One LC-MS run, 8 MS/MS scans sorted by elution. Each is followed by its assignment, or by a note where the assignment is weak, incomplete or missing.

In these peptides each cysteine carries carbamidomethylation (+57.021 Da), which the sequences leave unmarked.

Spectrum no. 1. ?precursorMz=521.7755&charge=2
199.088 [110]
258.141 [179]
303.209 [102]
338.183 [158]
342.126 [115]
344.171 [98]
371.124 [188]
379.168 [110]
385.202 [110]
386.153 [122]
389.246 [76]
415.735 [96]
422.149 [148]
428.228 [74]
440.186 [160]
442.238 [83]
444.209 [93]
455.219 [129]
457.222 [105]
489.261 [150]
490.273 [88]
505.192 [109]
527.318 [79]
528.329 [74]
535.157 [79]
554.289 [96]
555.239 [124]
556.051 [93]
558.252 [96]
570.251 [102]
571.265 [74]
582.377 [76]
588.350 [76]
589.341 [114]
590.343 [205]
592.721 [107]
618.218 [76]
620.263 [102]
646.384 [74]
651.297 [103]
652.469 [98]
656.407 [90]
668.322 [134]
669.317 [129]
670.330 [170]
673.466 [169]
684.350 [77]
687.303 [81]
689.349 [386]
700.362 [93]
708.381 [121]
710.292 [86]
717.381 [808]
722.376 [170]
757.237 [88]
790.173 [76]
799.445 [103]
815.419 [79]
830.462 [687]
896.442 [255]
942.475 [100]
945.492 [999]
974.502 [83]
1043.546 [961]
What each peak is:
mz,ion
489.261,y(4)
717.381,y(6)
830.462,y(7)
415.735,y(7)^2+
945.492,y(8)
455.219,b(4)
554.289,b(5)
668.322,b(6)
896.442,b(8)
258.141,y(2)-H2O
700.362,y(6)-NH3
651.297,b(6)-NH3
Proposed peptide: PDIEVNVEK, near certain
Modified residues: none; Monoisotopic mass: 1041.5342 Da; Intensity explained: 36%; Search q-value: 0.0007; Neutral mass: 1041.536 Da; Stretches of unproven order: V7-E8

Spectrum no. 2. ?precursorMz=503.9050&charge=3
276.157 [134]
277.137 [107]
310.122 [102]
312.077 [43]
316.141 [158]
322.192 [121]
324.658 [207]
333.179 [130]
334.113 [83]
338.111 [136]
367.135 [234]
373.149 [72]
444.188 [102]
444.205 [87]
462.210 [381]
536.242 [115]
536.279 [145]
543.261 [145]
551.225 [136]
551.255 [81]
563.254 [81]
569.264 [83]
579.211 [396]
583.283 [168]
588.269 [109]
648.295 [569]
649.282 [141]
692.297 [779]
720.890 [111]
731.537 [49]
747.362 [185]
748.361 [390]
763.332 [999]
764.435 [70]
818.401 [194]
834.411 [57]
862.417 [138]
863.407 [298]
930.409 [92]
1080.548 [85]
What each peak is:
mz,ion
276.157,y(2)
333.179,y(3)
648.295,y(5)
747.362,y(6)
818.401,y(7)
583.283,y(10)^2+
579.211,b(5)
692.297,b(6)
763.332,b(7)
444.205,y(4)-H2O
316.141,y(5)-NH3^2+
373.149,int(WEG)
462.210,int(ND[Dehydrated]HI)
Proposed peptide: ETND[Dehydrated]HIAVWEGEK, likely; alternatively ET[Dehydrated]NDHIAVWEGEK, long shot; alternatively E[Dehydrated]TNDHIAVWEGEK, long shot
The peaks do not settle the modification site.
Neutral mass: 1508.693 Da

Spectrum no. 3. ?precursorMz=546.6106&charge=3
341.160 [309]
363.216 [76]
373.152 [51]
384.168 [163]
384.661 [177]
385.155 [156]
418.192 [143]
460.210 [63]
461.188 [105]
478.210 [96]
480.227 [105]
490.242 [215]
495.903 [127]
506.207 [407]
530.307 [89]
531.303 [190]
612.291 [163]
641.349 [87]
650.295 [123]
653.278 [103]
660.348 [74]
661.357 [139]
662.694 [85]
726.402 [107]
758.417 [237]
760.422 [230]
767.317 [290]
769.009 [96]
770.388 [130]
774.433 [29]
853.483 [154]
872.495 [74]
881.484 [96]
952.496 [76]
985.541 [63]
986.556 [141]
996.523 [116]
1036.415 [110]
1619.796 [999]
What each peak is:
mz,ion
530.307,y(4)
758.417,y(6)
985.541,y(8)
506.207,b(5)
653.278,b(6)
767.317,b(7)
384.168,b(7)^2+
490.242,b(9)^2+
641.349,y(5)-H2O
853.483,y(7)-H2O
Proposed peptide: QS[Dehydrated]GNHFNIVENQLR, long shot
Neutral mass: 1636.810 Da

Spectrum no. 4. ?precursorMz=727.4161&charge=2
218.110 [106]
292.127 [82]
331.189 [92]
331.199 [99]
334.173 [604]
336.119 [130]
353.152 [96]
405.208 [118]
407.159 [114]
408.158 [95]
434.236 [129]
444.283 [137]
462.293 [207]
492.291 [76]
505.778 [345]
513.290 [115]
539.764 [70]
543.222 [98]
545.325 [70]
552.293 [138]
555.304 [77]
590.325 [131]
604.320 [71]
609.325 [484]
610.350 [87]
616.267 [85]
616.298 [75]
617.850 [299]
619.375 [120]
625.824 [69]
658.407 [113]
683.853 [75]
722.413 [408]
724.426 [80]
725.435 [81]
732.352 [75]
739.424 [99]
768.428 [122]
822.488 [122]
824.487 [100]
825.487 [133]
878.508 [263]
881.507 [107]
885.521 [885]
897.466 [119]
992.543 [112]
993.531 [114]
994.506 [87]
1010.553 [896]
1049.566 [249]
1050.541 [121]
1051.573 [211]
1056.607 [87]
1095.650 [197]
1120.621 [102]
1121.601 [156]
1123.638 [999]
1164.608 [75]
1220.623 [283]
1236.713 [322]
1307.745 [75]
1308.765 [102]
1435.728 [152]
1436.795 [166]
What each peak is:
mz,ion
218.110,y(2)
331.199,y(3)
444.283,y(4)
610.350,b(6)
824.487,b(8)
1010.553,b(10)
505.778,b(10)^2+
1123.638,b(11)
1236.713,b(12)
1307.745,b(13)
992.543,b(10)-H2O
993.531,b(10)-NH3
Proposed peptide: IEAAKPTIDAILAQ, likely
Neutral mass: 1452.818 Da

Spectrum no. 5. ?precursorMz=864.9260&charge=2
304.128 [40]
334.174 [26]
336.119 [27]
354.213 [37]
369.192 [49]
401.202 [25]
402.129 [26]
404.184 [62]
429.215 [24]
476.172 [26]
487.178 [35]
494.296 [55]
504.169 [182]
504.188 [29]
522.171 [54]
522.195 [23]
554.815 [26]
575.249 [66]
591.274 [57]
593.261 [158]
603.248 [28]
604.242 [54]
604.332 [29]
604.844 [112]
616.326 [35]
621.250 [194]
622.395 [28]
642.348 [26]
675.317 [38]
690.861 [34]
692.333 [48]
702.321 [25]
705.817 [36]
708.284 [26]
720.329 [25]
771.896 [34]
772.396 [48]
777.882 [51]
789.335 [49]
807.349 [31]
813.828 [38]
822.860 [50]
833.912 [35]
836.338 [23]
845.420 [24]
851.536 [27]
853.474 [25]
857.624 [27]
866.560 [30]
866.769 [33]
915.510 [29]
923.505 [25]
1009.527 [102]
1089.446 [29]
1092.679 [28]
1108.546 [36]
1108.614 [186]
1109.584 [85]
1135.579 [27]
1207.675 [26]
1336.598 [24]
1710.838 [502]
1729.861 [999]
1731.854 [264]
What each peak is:
mz,ion
494.296,y(4)
622.395,y(5)
1009.527,y(9)
1108.614,y(10)
1207.675,y(11)
604.332,y(11)^2+
771.896,y(14)^2+
621.250,b(6)
720.329,b(7)
807.349,b(8)
504.169,b(5)-H2O
603.248,b(6)-H2O
702.321,b(7)-H2O
789.335,b(8)-H2O
1089.446,b(11)-H2O
593.261,a(6)
336.119,int(YGD)
401.202,int(DVVS)
772.396,y(14)^2+ M+1
Proposed peptide: EGYGDVVSANDKVTFK, very likely
Modified residues: none; Monoisotopic mass: 1727.8366 Da; Intensity explained: 28%; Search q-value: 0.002; Neutral mass: 1727.837 Da; Stretches of unproven order: E1-G2, Y3-D5, A9-D11, V13-K16

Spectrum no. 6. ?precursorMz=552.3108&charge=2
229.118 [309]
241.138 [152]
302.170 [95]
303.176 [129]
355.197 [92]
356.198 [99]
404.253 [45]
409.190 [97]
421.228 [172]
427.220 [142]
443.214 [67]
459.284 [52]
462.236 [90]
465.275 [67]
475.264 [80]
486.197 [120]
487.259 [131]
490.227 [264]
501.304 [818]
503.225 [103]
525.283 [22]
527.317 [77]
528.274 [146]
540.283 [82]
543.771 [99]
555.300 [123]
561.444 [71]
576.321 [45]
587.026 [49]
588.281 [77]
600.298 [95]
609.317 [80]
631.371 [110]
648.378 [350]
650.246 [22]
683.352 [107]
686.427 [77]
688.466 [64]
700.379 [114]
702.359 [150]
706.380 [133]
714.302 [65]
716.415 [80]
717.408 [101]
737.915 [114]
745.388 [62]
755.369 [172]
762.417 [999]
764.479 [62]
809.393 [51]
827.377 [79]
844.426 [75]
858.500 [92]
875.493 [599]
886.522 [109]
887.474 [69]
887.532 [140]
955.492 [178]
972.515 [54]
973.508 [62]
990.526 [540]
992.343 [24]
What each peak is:
mz,ion
404.253,y(4)
501.304,y(5)
648.378,y(6)
762.417,y(7)
875.493,y(8)
990.526,y(9)
229.118,b(2)
700.379,b(6)
844.426,b(8)
745.388,y(7)-NH3
972.515,y(9)-H2O
973.508,y(9)-NH3
487.259,y(9)-NH3^2+
683.352,b(6)-NH3
355.197,int(PSGL)
Proposed peptide: IDLNFPSGLK, near certain
Modified residues: none; Monoisotopic mass: 1102.6023 Da; Intensity explained: 49%; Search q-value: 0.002; Neutral mass: 1102.607 Da; Stretches of unproven order: S7-G8, L9-K10

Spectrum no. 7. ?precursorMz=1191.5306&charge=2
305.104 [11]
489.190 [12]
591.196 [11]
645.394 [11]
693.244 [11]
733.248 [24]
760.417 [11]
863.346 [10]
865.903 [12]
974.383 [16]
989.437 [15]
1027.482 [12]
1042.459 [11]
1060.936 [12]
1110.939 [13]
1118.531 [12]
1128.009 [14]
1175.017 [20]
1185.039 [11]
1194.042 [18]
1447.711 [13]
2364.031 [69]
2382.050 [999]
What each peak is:
mz,ion
645.394,y(6)
760.417,y(7)
1118.531,y(11)
693.244,b(7)
863.346,b(9)
733.248,b(8)-NH3
974.383,b(11)-NH3
2382.050,p
Proposed peptide: QGN[Deamidated]GDYGGIAGWSDDGADITNAVK, toss-up
Neutral mass: 2381.047 Da

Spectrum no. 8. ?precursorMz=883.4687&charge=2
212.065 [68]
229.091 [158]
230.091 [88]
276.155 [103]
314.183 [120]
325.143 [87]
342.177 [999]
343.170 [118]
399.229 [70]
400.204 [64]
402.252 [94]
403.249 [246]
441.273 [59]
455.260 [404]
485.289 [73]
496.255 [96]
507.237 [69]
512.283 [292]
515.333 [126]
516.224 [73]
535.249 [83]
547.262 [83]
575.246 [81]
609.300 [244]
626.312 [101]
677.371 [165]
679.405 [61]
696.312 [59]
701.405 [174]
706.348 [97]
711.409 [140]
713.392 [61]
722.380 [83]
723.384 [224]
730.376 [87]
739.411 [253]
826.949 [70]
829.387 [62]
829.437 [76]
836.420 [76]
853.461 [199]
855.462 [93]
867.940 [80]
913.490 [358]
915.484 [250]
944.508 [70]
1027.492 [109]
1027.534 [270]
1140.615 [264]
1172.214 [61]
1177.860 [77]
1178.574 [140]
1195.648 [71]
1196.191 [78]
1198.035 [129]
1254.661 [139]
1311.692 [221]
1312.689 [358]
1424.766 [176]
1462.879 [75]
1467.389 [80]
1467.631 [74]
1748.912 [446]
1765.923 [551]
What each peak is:
mz,ion
402.252,y(4)
515.333,y(5)
701.405,y(6)
913.490,y(8)
1027.534,y(9)
1140.615,y(10)
1254.661,y(11)
1311.692,y(12)
1424.766,y(13)
229.091,b(2)
342.177,b(3)
455.260,b(4)
512.283,b(5)
739.411,b(7)
853.461,b(8)
212.065,b(2)-NH3
609.300,b(6)-NH3
722.380,b(7)-NH3
836.420,b(8)-NH3
314.183,a(3)
Proposed peptide: NNIIGNINPDWIGGIR, near certain
Modified residues: none; Monoisotopic mass: 1764.9271 Da; Intensity explained: 47%; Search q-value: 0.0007; Neutral mass: 1764.923 Da; Stretches of unproven order: P9-D10, G13-R16

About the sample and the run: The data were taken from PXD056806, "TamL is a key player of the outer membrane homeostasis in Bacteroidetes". Material from Flavobacterium johnsoniae was analysed. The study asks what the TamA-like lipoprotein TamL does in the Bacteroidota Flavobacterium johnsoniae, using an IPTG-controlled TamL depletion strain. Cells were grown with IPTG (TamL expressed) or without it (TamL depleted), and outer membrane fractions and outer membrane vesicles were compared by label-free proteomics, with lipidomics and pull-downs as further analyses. Sample conditions: medium: CYE medium. Proteins were proteolysed with trypsin. Instrument | timsTOF Pro.